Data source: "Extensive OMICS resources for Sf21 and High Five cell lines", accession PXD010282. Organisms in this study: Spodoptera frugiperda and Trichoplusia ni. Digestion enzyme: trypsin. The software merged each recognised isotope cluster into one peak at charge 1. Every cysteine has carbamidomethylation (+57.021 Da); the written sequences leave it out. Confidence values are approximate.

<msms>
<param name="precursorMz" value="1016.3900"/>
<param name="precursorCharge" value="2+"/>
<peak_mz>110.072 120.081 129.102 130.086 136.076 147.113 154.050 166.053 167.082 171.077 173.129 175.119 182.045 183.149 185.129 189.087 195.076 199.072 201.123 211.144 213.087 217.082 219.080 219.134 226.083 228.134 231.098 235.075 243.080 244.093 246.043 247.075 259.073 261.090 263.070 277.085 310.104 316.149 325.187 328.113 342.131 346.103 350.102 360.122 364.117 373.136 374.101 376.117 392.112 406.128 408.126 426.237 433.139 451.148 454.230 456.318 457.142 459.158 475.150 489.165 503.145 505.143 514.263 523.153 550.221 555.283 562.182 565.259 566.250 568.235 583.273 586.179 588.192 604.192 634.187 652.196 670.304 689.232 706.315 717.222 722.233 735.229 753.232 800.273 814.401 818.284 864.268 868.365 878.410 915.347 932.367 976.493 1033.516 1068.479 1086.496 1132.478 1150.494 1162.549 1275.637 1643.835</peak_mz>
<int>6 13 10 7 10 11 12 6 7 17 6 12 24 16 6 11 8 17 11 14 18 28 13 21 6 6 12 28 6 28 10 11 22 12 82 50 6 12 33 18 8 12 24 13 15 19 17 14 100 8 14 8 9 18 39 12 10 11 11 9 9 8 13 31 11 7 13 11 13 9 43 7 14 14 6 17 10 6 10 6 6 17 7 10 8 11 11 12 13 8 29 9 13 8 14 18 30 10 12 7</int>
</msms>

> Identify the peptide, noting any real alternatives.
* DM[+15.9949]EMETEPLNEESM[+15.9949]DTV 95%

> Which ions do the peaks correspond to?
199.072 = b(2)-CH4SO, 201.123 = y(2)-H2O, 219.134 = y(2), 235.075 = a(2), 263.070 = b(2), 316.149 = y(3)-H2O, 325.187 = int(PLN), 328.113 = b(3)-CH4SO, 350.102 = int(SM[+15.9949]D), 364.117 = a(3), 373.136 = int(NEE), 374.101 = b(3)-H2O, 392.112 = b(3), 408.126 = int(M[+15.9949]EM), 451.148 = int(SM[+15.9949]DT), 454.230 = int(EPLN), 459.158 = b(4)-CH4SO, 505.143 = b(4)-H2O, 523.153 = b(4), 550.221 = y(5)-H2O, 583.273 = int(PLNEE), 634.187 = b(5)-H2O, 652.196 = b(5), 670.304 = int(PLNEES), 735.229 = b(6)-H2O, 818.284 = b(7)-CH4SO, 864.268 = b(7)-H2O, 1086.496 = y(10)-CH4SO, 1132.478 = y(10)-H2O, 1150.494 = y(10)

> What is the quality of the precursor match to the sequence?
The m/z should be 1016.3894 in theory, so the error is +0.6 ppm.